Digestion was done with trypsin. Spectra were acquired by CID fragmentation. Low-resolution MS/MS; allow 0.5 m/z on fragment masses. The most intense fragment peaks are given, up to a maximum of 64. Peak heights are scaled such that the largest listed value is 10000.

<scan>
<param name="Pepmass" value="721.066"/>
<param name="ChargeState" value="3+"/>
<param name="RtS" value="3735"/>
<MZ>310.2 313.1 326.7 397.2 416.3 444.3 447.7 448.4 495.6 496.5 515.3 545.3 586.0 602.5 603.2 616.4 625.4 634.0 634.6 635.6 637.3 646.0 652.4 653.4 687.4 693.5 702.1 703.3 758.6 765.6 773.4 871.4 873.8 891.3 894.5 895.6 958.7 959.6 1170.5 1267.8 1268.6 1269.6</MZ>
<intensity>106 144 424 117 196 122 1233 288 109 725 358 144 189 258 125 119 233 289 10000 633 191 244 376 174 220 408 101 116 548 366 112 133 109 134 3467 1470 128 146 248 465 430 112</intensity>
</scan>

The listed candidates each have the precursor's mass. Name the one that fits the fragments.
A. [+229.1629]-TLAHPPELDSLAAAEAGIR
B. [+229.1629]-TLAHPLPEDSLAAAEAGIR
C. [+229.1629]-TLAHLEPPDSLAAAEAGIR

It's C: [+229.1629]-TLAHLEPPDSLAAAEAGIR. Number of matched b and y ions: 16 for A, 17 for B and 24 for C.

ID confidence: secure, 99%
Assigned peaks: 634.6 = y13^2, 894.5 = b6, 895.6 = b6 isotope, 447.7 = b6^2, 496.5 = b7^2, 758.6 = y8, 1267.8 = y13, 1268.6 = y13 isotope, 326.7 = b4^2, 693.5 = b11-H2O^2, 652.4 = b4, 765.6 = b5, 515.3 = b3, 602.5 = b9^2, 1170.5 = y12, 646.0 = b10^2, 625.4 = y13-H2O^2, 687.4 = y7, 653.4 = b4 isotope, 444.3 = b2